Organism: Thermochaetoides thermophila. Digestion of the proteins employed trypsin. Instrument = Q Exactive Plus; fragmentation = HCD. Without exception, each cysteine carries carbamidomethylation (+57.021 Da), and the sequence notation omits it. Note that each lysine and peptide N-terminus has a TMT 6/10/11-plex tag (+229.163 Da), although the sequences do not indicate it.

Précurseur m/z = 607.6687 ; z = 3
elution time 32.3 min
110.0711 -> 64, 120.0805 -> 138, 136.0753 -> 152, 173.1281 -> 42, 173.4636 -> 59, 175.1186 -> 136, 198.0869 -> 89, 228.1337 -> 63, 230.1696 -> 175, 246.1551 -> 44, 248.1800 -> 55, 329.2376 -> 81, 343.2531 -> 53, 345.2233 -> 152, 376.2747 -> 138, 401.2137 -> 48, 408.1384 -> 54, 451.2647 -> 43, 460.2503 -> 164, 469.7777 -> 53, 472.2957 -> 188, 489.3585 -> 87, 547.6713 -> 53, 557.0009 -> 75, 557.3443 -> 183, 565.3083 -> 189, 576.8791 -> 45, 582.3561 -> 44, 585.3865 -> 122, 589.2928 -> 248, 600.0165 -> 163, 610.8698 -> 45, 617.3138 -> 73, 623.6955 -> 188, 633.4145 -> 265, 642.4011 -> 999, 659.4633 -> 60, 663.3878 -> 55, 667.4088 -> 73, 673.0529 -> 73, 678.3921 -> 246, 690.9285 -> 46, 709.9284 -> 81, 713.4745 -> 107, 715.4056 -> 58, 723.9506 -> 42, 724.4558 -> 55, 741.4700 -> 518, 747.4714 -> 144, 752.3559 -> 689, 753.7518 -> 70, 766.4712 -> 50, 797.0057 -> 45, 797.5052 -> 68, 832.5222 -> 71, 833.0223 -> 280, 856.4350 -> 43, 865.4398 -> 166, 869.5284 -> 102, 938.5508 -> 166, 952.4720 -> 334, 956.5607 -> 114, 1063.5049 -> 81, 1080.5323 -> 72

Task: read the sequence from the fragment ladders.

The 3+ precursor ion, m/z 607.6687, has neutral mass 1819.984 Da.

Take water plus a proton (19.018) as the start and read the y series from the C-terminus:
y1 175.1186: +156.1008 = R
y2 246.1551: +71.0365 = A
y3 345.2233: +99.0682 = V
y4 460.2503: +115.0270 = D
y5 589.2928: +129.0425 = E
y6 752.3559: +163.0631 = Y
y7 865.4398: +113.0839 = L/I
y8 952.4720: +87.0322 = S
y9 1080.5323: +128.0603 = Q
Remainder from the last y ion to MH+: 740.46 = a stretch of undetermined residues

Starting from a proton (1.007), the b series reads from the N-terminus:
b1 343.2531: +342.2458 = L/I with the terminal +229.16
b2 472.2957: +129.0426 = E
b4 642.4011: +170.1054 = a gap consistent with A + V, or G + L/I
b5 741.4700: +99.0689 = V
b6 869.5284: +128.0584 = Q
b7 956.5607: +87.0323 = S

Reading, N- to C-terminus: LE<gap 170.1054>VQSLYEDVAR (unresolved stretches are given as masses). I and L are not distinguished.

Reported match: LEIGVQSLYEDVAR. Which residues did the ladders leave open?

Gap 170.1054 -> IG (170.106)
Calculated mass 1819.988 Da; observed 1819.984 Da.

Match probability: 99%
Interpreted peaks: b4 (642.4011), y6 (752.3559), b5 (741.4700), y8 (952.4720), y5 (589.2928), b2 (472.2957), intact tag (230.1696), b7-H2O (938.5508), y7 (865.4398), y4 (460.2503), imm. Y (136.0753), y3 (345.2233), y1 (175.1186), b7 (956.5607), a5 (713.4745), b6 (869.5284), y9-NH3 (1063.5049), y9 (1080.5323), int. VQ (228.1337), int. YED (408.1384), b1 (343.2531), y2 (246.1551)